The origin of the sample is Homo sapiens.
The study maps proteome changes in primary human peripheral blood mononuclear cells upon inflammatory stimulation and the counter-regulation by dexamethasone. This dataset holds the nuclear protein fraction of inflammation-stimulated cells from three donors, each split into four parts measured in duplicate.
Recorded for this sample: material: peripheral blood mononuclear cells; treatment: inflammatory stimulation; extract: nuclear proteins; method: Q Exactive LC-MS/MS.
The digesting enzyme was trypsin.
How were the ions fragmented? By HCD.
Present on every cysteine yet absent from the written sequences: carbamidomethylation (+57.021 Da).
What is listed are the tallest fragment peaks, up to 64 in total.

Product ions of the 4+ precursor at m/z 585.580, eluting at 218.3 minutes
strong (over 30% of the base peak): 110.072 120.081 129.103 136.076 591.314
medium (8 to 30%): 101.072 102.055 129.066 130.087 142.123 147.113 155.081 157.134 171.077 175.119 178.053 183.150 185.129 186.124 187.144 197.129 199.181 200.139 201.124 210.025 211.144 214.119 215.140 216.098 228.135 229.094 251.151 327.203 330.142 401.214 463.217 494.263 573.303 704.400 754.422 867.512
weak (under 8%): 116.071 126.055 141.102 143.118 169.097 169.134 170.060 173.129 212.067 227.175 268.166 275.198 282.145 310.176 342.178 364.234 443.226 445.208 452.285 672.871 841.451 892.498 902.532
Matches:
- ITNNINVLIKDLFHIPPSYK	strong, 90%
Mods: none
Elemental formula: C110H175N27O29
Monoisotopic mass: 2338.3049 Da
Matched intensity: 69%
Backbone bonds with an ion: 9 of 19
Measured neutral mass: 2338.291 Da
Order not shown by the fragments: I1-T2, I5-I9, K10-F13, P17-S18
Marked peaks:
591.314,y5
129.103,y1-H2O
110.072,Imm-H
120.081,Imm-F
136.076,Imm-Y
187.144,a2
229.094,int NN
216.098,int TN
215.140,b2
147.113,y1
494.263,y4
130.087,y1-NH3
200.139,int NI-CO
327.203,int INV
573.303,y5-H2O
251.151,int HI
183.150,int IP-CO
186.124,int NV-CO
199.181,int LI-CO
228.135,int NI
330.142,int TNN
214.119,int NV
197.129,b2-H2O
704.400,y6
211.144,int IP
282.145,int PPS
310.176,y2
342.178,int NNI
841.451,y7
445.208,int PPSY
443.226,b4
227.175,int LI
672.871,y11^2